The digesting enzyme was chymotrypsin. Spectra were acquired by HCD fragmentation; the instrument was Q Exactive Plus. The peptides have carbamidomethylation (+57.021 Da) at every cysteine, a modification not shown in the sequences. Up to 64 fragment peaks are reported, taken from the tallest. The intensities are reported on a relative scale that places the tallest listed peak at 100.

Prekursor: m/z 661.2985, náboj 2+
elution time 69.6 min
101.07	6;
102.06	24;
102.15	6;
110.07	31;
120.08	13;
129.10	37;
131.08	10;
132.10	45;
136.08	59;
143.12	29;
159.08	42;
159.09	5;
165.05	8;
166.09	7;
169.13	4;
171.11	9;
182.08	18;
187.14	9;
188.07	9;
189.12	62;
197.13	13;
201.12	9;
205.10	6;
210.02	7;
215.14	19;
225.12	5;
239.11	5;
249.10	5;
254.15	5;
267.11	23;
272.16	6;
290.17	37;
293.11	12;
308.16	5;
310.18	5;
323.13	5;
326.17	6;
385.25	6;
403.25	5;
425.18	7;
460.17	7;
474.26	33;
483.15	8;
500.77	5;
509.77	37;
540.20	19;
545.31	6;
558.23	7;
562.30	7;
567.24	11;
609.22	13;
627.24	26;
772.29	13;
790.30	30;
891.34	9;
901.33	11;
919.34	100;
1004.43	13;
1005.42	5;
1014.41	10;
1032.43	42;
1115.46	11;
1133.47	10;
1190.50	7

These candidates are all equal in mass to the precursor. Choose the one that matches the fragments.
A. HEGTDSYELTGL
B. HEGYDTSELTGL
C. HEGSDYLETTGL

Option A: HEGTDSYELTGL. In terms of matched b and y ions, the counts are 15 for A, 12 for B and 8 for C.

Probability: 0.99
Marked peaks: {"132.10": "y1 +L", "189.12": "y2 +G", "290.17": "y3 +T", "403.25": "y4 +L", "267.11": "b2 +HE", "425.18": "b4 +GT", "540.20": "b5 +D", "627.24": "b6 +S", "790.30": "b7 +Y", "919.34": "b8 +E", "460.17": "b8++", "1032.43": "b9 +L", "1133.47": "b10 +T", "567.24": "b10++", "1190.50": "b11 +G", "171.11": "y2-H2O", "272.16": "y3-H2O", "385.25": "y4-H2O", "249.10": "b2-H2O", "609.22": "b6-H2O", "772.29": "b7-H2O", "901.33": "b8-H2O", "1014.41": "b9-H2O", "1115.46": "b10-H2O", "558.23": "b10-H2O++", "239.11": "a2", "891.34": "a8", "1004.43": "a9", "131.08": "int(GT-CO)", "159.08": "int(GT)", "187.14": "int(LT-CO)", "197.13": "int(LT-H2O)", "215.14": "int(LT)", "293.11": "int(YE)", "102.06": "E immonium", "110.07": "H immonium", "136.08": "Y immonium"}